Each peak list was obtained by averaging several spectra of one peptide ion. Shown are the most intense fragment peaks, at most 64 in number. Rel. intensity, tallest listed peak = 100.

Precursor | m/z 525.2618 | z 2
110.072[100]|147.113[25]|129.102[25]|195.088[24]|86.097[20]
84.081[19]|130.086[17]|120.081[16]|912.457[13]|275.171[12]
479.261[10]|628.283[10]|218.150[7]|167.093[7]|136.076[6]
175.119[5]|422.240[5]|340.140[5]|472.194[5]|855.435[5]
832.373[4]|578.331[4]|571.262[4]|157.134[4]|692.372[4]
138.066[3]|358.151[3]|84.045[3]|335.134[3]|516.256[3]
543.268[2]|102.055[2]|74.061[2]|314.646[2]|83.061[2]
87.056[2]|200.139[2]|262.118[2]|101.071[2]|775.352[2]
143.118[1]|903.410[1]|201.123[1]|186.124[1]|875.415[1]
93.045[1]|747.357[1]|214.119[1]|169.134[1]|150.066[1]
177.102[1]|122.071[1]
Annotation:
84.081  immonium K-NH3
87.056  immonium N
110.072  immonium H
120.081  immonium F
129.102  y1-H2O
130.086  y1-NH3
136.076  immonium Y
147.113  y1
167.093  a2
186.124  internal NV-CO
195.088  b2
200.139  y2-H2O
201.123  y2-NH3
214.119  internal NV
218.150  y2
262.118  internal GFG
275.171  y3
314.646  b6++
335.134  internal GYN
340.140  b3-H2O
358.151  b3
422.240  y4
472.194  b4
479.261  y5
516.256  precursor-H2O++
543.268  a5
571.262  b5
578.331  y6
628.283  b6
692.372  y7
747.357  a7
775.352  b7
832.373  b8
855.435  y8
875.415  a9
903.410  b9
912.457  y9
Peptide call: HGYNVGFGAK
Match confidence: high
Mods: none
Chemical formula: C48H68N14O13
Share of listed intensity explained: 87%
Bonds covered: 9 of 9
Order taken from the database: none

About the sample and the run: Organism(s): Escherichia coli. For these spectra the fragmentation method was HCD.